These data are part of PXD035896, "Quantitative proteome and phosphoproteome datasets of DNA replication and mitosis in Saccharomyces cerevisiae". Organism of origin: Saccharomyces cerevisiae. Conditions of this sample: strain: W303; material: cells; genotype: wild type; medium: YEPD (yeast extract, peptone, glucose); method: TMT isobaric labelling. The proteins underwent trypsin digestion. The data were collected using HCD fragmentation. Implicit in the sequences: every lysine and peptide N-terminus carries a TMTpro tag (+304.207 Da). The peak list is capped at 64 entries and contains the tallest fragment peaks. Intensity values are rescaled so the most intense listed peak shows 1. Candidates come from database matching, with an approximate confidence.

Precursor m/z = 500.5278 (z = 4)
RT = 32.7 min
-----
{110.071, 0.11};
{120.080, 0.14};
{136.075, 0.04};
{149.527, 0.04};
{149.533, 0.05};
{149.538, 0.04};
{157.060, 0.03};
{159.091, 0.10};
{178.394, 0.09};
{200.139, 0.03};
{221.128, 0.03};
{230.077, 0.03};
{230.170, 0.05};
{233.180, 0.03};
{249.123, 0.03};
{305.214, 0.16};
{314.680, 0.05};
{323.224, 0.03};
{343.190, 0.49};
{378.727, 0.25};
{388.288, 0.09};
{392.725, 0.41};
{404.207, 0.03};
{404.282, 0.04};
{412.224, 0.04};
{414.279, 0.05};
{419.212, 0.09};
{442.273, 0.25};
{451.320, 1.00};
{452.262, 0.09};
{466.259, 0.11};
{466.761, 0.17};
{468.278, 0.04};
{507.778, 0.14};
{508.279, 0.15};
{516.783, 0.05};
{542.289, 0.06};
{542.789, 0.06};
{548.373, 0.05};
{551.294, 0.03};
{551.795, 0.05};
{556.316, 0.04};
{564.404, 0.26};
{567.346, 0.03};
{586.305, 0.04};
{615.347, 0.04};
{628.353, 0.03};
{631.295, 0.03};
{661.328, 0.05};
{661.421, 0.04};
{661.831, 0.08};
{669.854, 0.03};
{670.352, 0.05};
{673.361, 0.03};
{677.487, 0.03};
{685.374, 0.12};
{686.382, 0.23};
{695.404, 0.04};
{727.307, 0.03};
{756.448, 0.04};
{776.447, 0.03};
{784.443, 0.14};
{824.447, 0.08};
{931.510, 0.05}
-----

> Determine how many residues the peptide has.
A total of 12 residues.

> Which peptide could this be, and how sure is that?
HWGVFTSSDNLK
Estimated confidence: very high, 99%
Could also be: none

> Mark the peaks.
451.320,y1
564.404,y2
686.382,y10^2
442.273,b1
628.353,b2
314.680,b2^2
685.374,b3
343.190,b3^2
784.443,b4
392.725,b4^2
931.510,b5
466.259,b5^2
516.783,b6^2
661.328,b9^2
661.421,y3-NH3
776.447,y4-NH3
507.778,b6-H2O^2
551.294,b7-H2O^2
414.279,a1
756.448,a4
221.128,internal-FT-CO
230.077,internal-DN
249.123,internal-FT
110.071,H immonium
120.080,F immonium
159.091,W immonium
305.214,intact tag
508.279,b6-H2O^2 isotope
661.831,b9^2 isotope